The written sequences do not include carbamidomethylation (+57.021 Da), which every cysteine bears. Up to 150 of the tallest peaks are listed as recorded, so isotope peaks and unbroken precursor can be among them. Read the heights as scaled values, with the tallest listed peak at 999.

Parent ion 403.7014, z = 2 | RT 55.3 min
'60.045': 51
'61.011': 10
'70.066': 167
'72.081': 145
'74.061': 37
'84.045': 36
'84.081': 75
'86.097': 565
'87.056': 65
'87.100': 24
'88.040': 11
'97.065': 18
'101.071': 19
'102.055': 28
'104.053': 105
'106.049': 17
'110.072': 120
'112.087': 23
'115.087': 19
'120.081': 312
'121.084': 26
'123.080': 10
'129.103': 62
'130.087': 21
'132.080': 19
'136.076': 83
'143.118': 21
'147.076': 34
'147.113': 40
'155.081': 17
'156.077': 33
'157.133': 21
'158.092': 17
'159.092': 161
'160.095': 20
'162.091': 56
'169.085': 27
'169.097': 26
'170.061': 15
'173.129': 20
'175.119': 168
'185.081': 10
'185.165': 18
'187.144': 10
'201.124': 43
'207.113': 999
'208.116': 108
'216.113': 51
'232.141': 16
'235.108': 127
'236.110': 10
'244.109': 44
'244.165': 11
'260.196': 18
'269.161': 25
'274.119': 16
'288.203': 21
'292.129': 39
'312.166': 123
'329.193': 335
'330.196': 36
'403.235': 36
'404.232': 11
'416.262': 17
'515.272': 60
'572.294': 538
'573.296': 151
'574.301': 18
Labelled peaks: 175.119: y1, 232.141: y2, 329.193: y3, 515.272: y4, 572.294: y5, 235.108: b2, 292.129: b3, 158.092: y1-NH3, 312.166: y3-NH3, 274.119: b3-H2O, 60.045: a1, 207.113: a2, 155.081: internal PG, 216.113: internal GW-CO, 244.109: internal GW, 70.066: immonium P, 112.087: immonium R-NH3, 120.081: immonium F, 159.092: immonium W, 121.084: immonium F isotope, 160.095: immonium W isotope, 208.116: a2 isotope, 236.110: b2 isotope, 330.196: y3 isotope, 573.296: y5 isotope, 574.301: y5 2nd isotope
Rank 1: SFGWPGR
Assignment confidence: firm
Modified residues: none
Chemical formula: C38H51N11O9
Theoretical neutral mass: 805.3871 Da
Precursor error: +1.4 ppm
Cleavages seen: 5 of 6
Protein match: Uncharacterized protein (GL50803_00113133, A8B6W4)
Organism: Giardia intestinalis

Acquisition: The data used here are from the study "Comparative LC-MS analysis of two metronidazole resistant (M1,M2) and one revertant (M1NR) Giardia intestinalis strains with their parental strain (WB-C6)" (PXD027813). The biological source of the sample is Giardia lamblia ATCC 50803. Sample conditions: material: trophozoite cells; medium: TYI-S-33; strain: WB-C6; genotype: parental, metronidazole sensitive. The peptides come from proteins digested with trypsin. Fragmentation by HCD; spectra measured on Q Exactive Plus.